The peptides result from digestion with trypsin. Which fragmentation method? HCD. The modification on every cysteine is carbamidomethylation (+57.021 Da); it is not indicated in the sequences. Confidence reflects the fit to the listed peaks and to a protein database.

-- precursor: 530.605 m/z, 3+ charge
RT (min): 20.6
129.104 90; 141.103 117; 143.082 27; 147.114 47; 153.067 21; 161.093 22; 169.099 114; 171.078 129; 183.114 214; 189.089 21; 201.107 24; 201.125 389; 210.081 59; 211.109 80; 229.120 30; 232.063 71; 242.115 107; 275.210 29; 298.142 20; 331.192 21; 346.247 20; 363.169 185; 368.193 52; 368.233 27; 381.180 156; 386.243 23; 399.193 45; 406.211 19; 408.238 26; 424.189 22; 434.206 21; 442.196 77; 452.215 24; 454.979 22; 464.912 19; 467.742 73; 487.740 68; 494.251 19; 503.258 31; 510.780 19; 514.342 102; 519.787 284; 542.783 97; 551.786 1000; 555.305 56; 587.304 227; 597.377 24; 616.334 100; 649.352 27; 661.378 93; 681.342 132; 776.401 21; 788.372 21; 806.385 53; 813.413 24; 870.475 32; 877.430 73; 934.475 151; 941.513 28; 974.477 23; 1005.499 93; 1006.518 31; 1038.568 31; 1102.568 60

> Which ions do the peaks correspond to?
147.114 is y1 +K; 275.210 is y2 +K; 346.247 is y3 +A; 514.342 is y5 +PA; 661.378 is y6 +M[Oxidation]; 331.192 is y6(2+); 776.401 is y7 +D; 934.475 is y9 +GT; 467.742 is y9(2+); 1005.499 is y10 +A; 503.258 is y10(2+); 1102.568 is y11 +P; 551.786 is y11(2+); 587.304 is y12(2+) +A; 681.342 is y14(2+) +ST; 229.120 is b2 +EV; 129.104 is y1-18; 597.377 is y6-64; 870.475 is y9-64; 941.513 is y10-64; 494.251 is y10-18(2+); 1038.568 is y11-64; 519.787 is y11-64(2+); 542.783 is y11-18(2+); 555.305 is y12-64(2+); 211.109 is b2-18; 298.142 is b3-18; 399.193 is b4-18; 201.125 is a2; 141.103 is int(AP-28); 143.082 is int(AA); 161.093 is int(ST-28); 169.099 is int(AP); 171.078 is int(ST-18); 189.089 is int(ST); 368.233 is int(PAAK); 442.196 is int(PAGTD)

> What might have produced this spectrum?
* EVSTAPAGTDM[Oxidation]PAAKK: very strong, 99%

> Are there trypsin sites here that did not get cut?
Cleavage did not occur after K15; the total is 1.

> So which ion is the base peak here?
Assignment for m/z 551.786: y11(2+), i.e. the last 11 residues (PAGTDMPAAKK), charge 2+.

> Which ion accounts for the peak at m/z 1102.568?
Assignment for m/z 1102.568: y11, i.e. the last 11 residues (PAGTDMPAAKK), charge 1+.